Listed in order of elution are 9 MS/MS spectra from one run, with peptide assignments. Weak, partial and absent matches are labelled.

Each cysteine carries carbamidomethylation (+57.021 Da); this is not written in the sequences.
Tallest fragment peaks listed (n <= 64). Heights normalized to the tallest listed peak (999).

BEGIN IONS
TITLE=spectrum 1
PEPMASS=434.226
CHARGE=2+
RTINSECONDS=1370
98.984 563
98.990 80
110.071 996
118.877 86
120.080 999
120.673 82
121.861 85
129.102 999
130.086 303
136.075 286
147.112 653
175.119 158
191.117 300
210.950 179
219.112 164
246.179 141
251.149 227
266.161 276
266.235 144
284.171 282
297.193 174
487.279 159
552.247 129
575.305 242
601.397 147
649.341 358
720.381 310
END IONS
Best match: FADHLHK [75%]
Neutral mass: 866.437 Da
Fragment annotation:
- imm H, 110.071
- imm F, 120.080
- y1-H2O, 129.102
- y1-NH3, 130.086
- y1, 147.112
- a2, 191.117
- b2, 219.112
- int HL, 251.149
- y2-H2O, 266.161
- y2, 284.171
- y5, 649.341
- y6, 720.381

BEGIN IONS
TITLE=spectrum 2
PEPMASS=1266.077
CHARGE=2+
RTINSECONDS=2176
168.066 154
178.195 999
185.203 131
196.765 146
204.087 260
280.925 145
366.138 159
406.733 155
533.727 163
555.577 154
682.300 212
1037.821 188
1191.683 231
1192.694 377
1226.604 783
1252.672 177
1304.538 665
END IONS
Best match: no confident match
Neutral mass: 2530.139 Da

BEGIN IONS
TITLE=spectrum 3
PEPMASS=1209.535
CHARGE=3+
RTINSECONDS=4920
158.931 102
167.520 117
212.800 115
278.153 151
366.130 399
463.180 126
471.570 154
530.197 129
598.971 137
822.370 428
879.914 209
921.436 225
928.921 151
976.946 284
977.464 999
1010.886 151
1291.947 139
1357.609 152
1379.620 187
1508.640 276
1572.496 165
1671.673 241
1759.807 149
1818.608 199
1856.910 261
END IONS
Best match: TSDPSAAVNHVSSTTSLGENYEDDDLVNSDEVMK [60%]
Neutral mass: 3625.583 Da
Fragment annotation:
- y2, 278.153
- y7, 822.370
- y8, 921.436
- y12, 1379.620
- y13, 1508.640

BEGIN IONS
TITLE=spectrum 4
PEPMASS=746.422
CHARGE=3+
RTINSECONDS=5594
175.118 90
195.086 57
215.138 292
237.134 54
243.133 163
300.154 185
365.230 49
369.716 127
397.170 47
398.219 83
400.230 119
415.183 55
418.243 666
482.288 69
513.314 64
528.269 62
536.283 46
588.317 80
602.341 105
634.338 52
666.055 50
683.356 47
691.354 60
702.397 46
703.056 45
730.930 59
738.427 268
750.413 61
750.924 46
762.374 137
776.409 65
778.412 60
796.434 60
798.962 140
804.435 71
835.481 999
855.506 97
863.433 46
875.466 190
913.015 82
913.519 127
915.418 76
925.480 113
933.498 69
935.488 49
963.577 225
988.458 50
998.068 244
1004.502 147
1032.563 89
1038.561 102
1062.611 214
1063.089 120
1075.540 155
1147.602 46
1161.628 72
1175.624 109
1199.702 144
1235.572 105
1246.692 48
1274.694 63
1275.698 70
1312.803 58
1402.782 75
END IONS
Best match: no peptide assigned
Neutral mass: 2236.244 Da
A peptide near this m/z would explain some peaks: GHPLGATGLAQCAELCWQLR [z=3] - y1 175.118, b2 195.086, y4 602.341, b8 691.354, y5 762.374, b9 804.435, y7 1004.502, y8 1075.540, y9 1235.572

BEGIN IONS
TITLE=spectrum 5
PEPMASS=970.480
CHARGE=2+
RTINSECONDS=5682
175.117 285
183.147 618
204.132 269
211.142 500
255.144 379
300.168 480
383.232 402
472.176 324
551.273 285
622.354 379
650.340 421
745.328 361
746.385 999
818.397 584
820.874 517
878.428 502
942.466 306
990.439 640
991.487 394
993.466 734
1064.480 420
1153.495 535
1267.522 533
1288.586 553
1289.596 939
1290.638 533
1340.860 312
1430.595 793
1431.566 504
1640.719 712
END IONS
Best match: no peptide assigned
Neutral mass: 1938.945 Da

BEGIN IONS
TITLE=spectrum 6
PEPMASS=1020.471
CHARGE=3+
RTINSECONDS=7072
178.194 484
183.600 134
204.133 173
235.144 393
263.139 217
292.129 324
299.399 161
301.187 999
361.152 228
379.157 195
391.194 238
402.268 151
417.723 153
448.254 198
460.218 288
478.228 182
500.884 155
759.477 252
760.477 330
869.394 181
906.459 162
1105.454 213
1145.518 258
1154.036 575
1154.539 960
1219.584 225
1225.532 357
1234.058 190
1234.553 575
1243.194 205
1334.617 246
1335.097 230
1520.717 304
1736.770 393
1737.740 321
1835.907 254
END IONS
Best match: unassigned
Neutral mass: 3058.391 Da

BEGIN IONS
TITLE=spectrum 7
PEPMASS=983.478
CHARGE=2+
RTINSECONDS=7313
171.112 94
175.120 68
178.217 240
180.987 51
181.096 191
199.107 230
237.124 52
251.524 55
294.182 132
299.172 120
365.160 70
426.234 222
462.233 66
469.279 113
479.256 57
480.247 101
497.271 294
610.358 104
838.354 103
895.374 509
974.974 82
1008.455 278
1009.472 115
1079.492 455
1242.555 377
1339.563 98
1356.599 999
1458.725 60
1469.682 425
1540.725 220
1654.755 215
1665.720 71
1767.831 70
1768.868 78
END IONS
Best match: unidentified
Neutral mass: 1964.941 Da

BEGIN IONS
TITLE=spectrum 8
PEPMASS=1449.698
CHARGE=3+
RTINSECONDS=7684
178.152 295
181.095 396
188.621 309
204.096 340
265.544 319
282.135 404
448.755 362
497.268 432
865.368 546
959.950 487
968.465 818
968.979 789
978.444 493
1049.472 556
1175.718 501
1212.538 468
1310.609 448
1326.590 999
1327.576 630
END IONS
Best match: no confident match
Neutral mass: 4346.072 Da

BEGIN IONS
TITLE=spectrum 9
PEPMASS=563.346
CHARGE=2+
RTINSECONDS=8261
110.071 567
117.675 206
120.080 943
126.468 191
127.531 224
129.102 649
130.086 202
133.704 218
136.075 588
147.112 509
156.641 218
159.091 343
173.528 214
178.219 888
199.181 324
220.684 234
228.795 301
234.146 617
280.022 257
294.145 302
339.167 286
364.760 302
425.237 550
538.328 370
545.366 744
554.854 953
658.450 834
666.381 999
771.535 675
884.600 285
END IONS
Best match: no peptide assigned
Neutral mass: 1124.677 Da

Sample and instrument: The sample analysed here came from Homo sapiens. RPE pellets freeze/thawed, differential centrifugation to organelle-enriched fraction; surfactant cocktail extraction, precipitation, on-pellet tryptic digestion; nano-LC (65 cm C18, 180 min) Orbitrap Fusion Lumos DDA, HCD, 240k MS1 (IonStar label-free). Recorded for this sample: material: retinal pigment epithelium, organelle-enriched fraction; clinical group: no AMD (Minnesota Grading System stage 1). The digesting enzyme was trypsin. Mass spectrometer: Orbitrap Fusion Lumos.